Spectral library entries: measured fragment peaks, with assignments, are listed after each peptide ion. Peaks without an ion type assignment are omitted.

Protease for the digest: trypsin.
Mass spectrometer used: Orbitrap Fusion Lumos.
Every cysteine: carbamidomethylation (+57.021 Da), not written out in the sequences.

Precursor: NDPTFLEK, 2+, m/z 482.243
102.054 21 immonium E
120.080 34 immonium F
129.102 70 y1-H2O
130.086 62 y1-NH3
147.113 120 y1
171.113 40 internal PT-CO
181.097 38 internal PT-H2O
199.107 59 internal PT
202.082 227 a2
212.066 37 b2-H2O
213.050 57 b2-NH3
213.087 15 internal DP
230.077 179 b2
233.164 28 internal FL-CO
249.122 36 internal TF
258.145 89 y2-H2O
261.159 25 internal FL
276.154 93 y2
328.164 102 internal PTF-H2O
346.175 131 internal PTF
362.207 23 internal TFL
372.193 13 internal FLE-H2O
389.239 115 y3
390.199 28 internal FLE
411.148 12 b4-NH3
459.260 76 internal PTFL
473.242 12 precursor-H2O 2+
536.307 200 y4
588.300 80 internal PTFLE
619.345 34 y5-H2O
637.354 276 y5
716.395 58 y6-H2O
734.407 999 y6
849.429 30 y7
Match probability: 0.99

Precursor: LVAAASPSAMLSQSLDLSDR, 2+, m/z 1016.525
143.081 57 internal AA
171.112 29 internal VA
175.119 200 y1
185.091 43 internal SP
185.165 196 a2
213.159 250 b2
214.118 92 internal AAA
230.112 37 internal AAS
238.117 40 internal ASP-H2O
242.149 80 internal VAA
256.128 72 internal ASP
284.196 308 b3
301.148 52 internal AAAS
313.186 64 internal VAAA
355.233 101 b4
377.178 66 y3
387.169 52 internal PSAM
398.273 32 a5
426.270 41 b5
490.261 357 y4
605.289 83 y5
718.376 35 y6
760.383 50 y14 2+
805.403 145 y7
916.442 32 y8-NH3
933.459 64 y8
1002.470 41 y9-H2O
1020.494 372 y9
1133.575 190 y10
1264.617 158 y11
1335.650 87 y12
1422.693 147 y13
1501.739 47 y14-H2O
1502.699 56 y14-NH3
1519.737 999 y14
1606.769 374 y15
1677.822 82 y16
1819.902 30 y18
Match probability: 0.99

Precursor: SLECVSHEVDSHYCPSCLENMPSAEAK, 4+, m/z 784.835
102.055 72 immonium E
104.053 92 immonium M
110.071 44 immonium H
129.102 65 y1-H2O
133.043 94 immonium C(cam)
147.112 66 y1
173.128 259 a2
185.092 49 internal PS
201.123 105 b2
218.150 99 y2
301.661 100 y6 2+
329.181 53 y3-H2O
345.123 49 internal CPS
347.193 45 y3
357.178 43 internal LEN
367.183 98 y7 2+
385.171 170 internal PSAE
456.210 57 internal PSAEA
505.254 79 y5
602.314 999 y6
733.350 137 y7
847.399 266 y8
936.376 62 y24 3+
942.389 43 b8
944.394 67 b16 2+
959.408 62 y9-NH3
976.444 77 y9
1156.489 57 b10
1380.584 180 b12
1543.647 157 b13
1675.676 156 a14
1703.674 574 b14
1869.761 287 b16-H2O
2019.800 101 a17
2029.779 269 b17-H2O
2047.794 278 b17
2160.883 103 b18
2289.920 223 b19
2403.972 224 b20
Match probability: 0.99